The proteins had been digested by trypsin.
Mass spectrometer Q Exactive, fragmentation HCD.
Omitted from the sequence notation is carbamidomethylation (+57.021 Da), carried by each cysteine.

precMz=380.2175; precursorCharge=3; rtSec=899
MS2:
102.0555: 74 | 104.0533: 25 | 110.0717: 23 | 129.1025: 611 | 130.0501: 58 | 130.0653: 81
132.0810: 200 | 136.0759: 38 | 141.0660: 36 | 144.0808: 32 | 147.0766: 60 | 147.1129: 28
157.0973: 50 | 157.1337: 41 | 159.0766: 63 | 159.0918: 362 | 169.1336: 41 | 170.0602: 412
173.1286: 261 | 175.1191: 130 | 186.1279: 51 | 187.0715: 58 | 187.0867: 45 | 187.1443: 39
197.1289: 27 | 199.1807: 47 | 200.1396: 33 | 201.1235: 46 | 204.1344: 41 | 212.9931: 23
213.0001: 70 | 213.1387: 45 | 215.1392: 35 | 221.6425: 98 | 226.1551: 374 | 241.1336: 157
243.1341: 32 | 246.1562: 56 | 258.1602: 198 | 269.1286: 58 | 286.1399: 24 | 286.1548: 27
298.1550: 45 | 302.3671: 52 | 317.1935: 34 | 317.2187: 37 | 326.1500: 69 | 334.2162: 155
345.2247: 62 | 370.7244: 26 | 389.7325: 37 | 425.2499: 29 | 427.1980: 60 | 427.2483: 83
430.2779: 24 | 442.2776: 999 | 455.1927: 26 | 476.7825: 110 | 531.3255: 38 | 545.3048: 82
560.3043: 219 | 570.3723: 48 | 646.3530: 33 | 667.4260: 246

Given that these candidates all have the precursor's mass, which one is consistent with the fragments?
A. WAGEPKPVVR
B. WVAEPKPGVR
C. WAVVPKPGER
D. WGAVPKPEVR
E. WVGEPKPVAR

E (WVGEPKPVAR).

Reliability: 0.99
Explained peaks: immonium E = 102.0555, immonium W = 159.0918, y1+ = 175.1191, y4++ = 221.6425, y2+ = 246.1562, a2+ = 258.1602, internal-VGE = 286.1399, b2+ = 286.1548, y6++ = 334.2162, y3+ = 345.2247, y7-H2O++ = 389.7325, y4-NH3+ = 425.2499, y8++ = 427.2483, y4+ = 442.2776, y9++ = 476.7825, y5+ = 570.3723, y6+ = 667.4260